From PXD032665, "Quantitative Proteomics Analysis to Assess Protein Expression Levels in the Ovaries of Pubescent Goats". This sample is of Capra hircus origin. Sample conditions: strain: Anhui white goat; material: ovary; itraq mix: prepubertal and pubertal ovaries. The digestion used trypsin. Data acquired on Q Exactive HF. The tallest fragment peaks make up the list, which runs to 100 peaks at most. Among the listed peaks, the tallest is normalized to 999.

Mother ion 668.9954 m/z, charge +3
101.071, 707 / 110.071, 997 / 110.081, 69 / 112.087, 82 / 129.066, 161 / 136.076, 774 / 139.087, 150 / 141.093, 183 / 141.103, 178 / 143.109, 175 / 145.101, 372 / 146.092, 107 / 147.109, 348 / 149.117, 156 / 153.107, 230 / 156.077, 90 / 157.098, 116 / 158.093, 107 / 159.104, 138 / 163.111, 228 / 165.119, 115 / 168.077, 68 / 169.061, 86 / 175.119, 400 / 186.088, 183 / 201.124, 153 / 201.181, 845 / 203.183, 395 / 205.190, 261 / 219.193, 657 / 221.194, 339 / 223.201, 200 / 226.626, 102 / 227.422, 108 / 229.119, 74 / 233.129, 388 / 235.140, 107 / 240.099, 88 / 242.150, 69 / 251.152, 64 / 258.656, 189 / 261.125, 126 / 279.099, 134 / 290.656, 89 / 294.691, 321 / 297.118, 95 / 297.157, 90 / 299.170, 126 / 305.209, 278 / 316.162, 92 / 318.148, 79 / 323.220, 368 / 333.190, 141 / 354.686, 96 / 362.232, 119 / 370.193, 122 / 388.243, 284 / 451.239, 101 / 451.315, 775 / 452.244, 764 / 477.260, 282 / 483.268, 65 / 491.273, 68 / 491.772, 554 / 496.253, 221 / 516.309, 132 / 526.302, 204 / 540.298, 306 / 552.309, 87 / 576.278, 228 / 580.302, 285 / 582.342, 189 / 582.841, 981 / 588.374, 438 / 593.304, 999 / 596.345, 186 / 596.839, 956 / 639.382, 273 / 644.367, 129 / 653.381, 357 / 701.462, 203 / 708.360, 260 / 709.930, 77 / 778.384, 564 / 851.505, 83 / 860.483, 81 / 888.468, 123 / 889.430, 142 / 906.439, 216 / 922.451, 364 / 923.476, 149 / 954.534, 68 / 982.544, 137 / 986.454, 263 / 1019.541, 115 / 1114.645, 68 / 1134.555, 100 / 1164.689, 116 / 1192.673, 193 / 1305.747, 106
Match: (itraq8)-M(ox)QQYDLQGQPYGTR [firm, 99%]
Modifications: an iTRAQ 8-plex tag on the N-terminus and oxidation on M1 | Theoretical neutral mass: 2003.9678 Da | Precursor mass error: -1.7 ppm | Share of listed intensity explained: 30% | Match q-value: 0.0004 | Observed mass: 2003.964 Da | Residues the ladder does not order: G8-Q9, G12-T13
Assignments: 101.071: imm Q, 112.087: imm R-NH3, 136.076: imm Y, 158.093: y_1-NH3+, 175.119: y_1+, 297.157: y_5++, 299.170: LQG internal, 316.162: y_3-NH3+, 333.190: y_3+, 452.244: b_1+, 496.253: y_4+, 516.309: b_2-CH4SO+, 552.309: a_2+, 576.278: y_5-NH3+, 580.302: b_2+, 593.304: y_5+, 644.367: b_3-CH4SO+, 708.360: b_3+, 778.384: y_7+, 889.430: y_8-NH3+, 906.439: y_8+, 922.451: b_5-CH4SO+, 986.454: b_5+, 1019.541: y_9+, 1134.555: y_10+